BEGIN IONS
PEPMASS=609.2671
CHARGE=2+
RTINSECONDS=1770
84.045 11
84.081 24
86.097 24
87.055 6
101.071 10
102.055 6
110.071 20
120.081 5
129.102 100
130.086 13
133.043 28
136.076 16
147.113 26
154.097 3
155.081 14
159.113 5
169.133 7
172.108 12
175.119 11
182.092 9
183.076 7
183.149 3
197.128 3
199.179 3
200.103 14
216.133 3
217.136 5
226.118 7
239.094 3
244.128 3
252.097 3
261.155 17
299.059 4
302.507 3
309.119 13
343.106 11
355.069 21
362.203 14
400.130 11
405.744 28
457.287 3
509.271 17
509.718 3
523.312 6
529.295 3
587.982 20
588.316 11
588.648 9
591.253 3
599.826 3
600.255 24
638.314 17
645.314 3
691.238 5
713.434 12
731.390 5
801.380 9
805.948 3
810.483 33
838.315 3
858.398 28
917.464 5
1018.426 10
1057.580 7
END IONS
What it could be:
1) QAC(+57.02)GYEFTNK [99%]
Theoretical neutral mass: 1216.5183 Da; Intensity explained: 60%; Bond coverage: 8 of 9; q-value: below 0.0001; From protein: Cullin-2 (100114184, A0A7M7Q3V9); Taxon: Nasonia vitripennis
What each peak is: {"84.045": "imm. E-H2O", "84.081": "imm. K-NH3", "87.055": "imm. N", "101.071": "a1", "102.055": "imm. E", "120.081": "imm. F", "129.102": "y1-H2O", "130.086": "y1-NH3", "133.043": "imm. C(cam)", "136.076": "imm. Y", "147.113": "y1", "172.108": "a2", "182.092": "b2-H2O", "183.076": "b2-NH3", "200.103": "b2", "244.128": "y2-NH3", "261.155": "y2", "343.106": "b3-NH3", "362.203": "y3", "400.130": "b4-NH3", "509.271": "y4", "509.718": "y8++", "600.255": "prec-H2O++", "638.314": "y5", "801.380": "y6", "838.315": "b7-H2O", "858.398": "y7", "1018.426": "y8"}

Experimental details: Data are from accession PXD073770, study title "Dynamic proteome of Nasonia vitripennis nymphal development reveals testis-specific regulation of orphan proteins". Taxon: Nasonia vitripennis. Peptides were produced with trypsin as the protease. These spectra were measured on Q Exactive HF.